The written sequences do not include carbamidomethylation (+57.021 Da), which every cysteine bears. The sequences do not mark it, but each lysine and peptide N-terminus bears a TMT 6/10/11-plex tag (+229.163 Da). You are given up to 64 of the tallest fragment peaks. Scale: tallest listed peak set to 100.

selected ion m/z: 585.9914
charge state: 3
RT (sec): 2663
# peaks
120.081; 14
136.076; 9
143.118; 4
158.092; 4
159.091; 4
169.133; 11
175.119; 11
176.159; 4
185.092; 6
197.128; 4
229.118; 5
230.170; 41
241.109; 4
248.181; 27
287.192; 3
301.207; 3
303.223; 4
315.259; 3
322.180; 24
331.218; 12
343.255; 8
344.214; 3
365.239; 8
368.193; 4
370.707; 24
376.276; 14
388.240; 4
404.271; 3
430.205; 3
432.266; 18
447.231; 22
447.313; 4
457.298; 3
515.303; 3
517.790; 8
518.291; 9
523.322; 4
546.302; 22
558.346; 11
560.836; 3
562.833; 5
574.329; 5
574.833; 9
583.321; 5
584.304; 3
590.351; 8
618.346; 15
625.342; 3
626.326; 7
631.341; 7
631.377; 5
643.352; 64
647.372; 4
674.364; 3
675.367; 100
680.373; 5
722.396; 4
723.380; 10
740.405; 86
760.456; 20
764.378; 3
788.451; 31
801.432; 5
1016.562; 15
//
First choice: TTWGILDPPVGNTR - 99%
Molecular formula: C76[13C]4H127N20[15N]O23
Monoisotopic mass: 1754.9518 Da
Mass error: +0.3 ppm
Intensity explained: 73%
Backbone bonds with an ion: 10 of 13
Source protein: Protein phosphatase 6, regulatory subunit 3 (Ppp6r3, A0ABK0LZ23)
Organism: Rattus norvegicus
Observed mass: 1754.952 Da
Interpreted peaks: y1-NH3 = 158.09 | Imm-W = 159.09 | PV-CO internal = 169.13 | y1 = 175.12 | PV internal = 197.13 | LD internal = 229.12 | whole tag = 230.17 | a1 = 303.22 | y6^2+ = 322.18 | b1 = 331.22 | PVGN internal = 368.19 | y7^2+ = 370.71 | a2 = 404.27 | y4-NH3 = 430.21 | b2 = 432.27 | y4 = 447.23 | y5 = 546.30 | a3 = 590.35 | b3 = 618.35 | y6-H2O = 625.34 | y6-NH3 = 626.33 | y6 = 643.35 | a4 = 647.37 | b4 = 675.37 | y7-H2O = 722.40 | y7-NH3 = 723.38 | y7 = 740.41 | a5 = 760.46 | b5 = 788.45 | b7 = 1016.56

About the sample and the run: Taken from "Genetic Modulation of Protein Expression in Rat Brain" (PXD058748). Species: Rattus norvegicus. Experimental condition: material: whole brain. The proteins had been digested by trypsin. Spectra were recorded on Orbitrap Fusion using HCD fragmentation.